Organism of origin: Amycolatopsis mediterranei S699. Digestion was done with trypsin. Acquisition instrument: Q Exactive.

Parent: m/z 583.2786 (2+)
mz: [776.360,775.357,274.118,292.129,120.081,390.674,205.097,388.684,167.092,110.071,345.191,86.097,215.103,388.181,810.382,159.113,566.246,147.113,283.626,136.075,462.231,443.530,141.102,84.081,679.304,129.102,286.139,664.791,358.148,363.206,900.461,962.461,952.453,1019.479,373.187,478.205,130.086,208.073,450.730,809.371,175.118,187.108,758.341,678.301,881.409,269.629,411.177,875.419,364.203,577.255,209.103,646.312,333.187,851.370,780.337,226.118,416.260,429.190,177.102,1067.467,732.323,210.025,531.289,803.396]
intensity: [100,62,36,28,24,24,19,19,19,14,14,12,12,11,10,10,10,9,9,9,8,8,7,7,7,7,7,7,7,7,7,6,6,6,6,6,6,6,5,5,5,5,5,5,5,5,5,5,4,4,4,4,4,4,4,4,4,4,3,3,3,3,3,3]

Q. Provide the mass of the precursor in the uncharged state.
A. With 1.00728 as the proton mass, (m/z − 1.00728) × 2 = 1164.543 Da.

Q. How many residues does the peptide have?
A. 11 amino acid residues.

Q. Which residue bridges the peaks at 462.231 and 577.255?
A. The interval measures 115.024 and matches aspartate (D), residue mass 115.027.

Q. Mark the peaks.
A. 175.118 -> y1+ +R; 333.187 -> y3+ +TG; 462.231 -> y4+ +E; 577.255 -> y5+ +D; 678.301 -> y6+ +T; 775.357 -> y7+ +P; 388.181 -> y7++; 205.097 -> b2+ +FG; 292.129 -> b3+ +S; 274.118 -> b3-H2O+; 373.187 -> b4-H2O+; 177.102 -> a2+; 120.081 -> imm F

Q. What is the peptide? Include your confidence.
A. FGSVPTDETGR
Posterior probability: 0.99

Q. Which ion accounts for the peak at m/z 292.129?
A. Ion: b3+. m/z: 292.129. Corresponds to the first 3 residues (FGS), charge 1+.

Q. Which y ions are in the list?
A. y1, y3, y4, y5, y6 and y7.